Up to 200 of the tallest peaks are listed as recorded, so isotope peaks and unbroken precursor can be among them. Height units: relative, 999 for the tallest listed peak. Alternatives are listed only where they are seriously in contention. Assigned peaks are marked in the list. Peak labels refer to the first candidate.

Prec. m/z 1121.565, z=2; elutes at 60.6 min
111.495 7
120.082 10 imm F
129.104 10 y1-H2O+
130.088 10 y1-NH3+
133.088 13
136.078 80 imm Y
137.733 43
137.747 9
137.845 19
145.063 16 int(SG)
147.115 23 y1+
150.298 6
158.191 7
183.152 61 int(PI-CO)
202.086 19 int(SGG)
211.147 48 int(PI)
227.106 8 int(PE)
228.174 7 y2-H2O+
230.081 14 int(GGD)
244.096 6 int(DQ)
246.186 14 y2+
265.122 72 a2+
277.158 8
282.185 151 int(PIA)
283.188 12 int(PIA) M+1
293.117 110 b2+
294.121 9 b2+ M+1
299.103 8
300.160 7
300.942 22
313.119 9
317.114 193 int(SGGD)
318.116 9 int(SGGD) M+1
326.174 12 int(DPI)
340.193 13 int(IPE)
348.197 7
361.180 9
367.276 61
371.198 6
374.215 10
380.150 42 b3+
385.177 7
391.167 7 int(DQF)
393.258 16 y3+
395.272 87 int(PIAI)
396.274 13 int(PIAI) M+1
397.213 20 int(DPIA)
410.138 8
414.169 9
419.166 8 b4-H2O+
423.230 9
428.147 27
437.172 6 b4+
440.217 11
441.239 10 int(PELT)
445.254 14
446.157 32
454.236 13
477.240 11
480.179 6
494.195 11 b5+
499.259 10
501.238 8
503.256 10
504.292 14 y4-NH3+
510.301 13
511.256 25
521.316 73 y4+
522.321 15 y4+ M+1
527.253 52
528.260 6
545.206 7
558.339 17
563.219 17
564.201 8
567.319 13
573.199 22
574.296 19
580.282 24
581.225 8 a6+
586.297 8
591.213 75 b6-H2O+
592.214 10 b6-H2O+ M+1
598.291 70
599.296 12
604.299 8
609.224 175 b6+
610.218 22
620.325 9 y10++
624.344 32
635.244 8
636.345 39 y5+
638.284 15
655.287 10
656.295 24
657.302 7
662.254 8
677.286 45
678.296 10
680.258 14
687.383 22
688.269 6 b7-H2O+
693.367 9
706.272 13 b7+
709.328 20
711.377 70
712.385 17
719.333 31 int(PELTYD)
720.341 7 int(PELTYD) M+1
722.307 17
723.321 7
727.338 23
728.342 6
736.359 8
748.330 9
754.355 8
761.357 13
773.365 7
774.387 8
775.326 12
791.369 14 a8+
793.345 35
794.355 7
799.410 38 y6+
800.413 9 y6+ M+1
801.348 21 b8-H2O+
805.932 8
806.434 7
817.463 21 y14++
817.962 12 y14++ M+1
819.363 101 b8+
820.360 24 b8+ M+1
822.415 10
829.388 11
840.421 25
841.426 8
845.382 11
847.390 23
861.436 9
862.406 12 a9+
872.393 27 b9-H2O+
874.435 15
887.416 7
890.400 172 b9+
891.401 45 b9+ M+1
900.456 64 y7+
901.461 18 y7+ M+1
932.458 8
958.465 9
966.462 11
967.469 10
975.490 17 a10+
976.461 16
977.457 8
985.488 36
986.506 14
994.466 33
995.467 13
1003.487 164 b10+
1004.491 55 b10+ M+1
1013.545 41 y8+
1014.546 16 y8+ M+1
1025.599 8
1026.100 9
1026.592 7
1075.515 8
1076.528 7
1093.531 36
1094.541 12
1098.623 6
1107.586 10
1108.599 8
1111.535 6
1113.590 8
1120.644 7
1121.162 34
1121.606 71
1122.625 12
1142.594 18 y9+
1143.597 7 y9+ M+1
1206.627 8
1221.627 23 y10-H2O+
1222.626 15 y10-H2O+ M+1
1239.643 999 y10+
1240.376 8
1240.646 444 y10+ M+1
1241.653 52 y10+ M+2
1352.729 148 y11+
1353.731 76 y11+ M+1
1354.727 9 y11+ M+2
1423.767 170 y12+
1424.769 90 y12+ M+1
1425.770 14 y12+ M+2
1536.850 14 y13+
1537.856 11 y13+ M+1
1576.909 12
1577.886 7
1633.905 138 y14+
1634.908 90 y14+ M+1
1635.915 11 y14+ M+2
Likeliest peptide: YESGGDPIAIPELTYDQFVK
Est. probability: 99%
Chemical formula: C103H152N22O34; Theoretical neutral mass: 2241.0841 Da; Share of listed intensity explained: 72%; Bonds covered: 18 of 19; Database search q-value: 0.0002; Neutral mass: 2241.115 Da

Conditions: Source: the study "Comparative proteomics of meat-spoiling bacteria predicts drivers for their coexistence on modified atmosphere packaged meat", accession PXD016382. Sample conditions: material: bacterial cells; medium: meat simulation medium; time: exponential growth phase. The proteins underwent trypsin digestion. Recorded with HCD fragmentation (instrument: Q Exactive HF-X).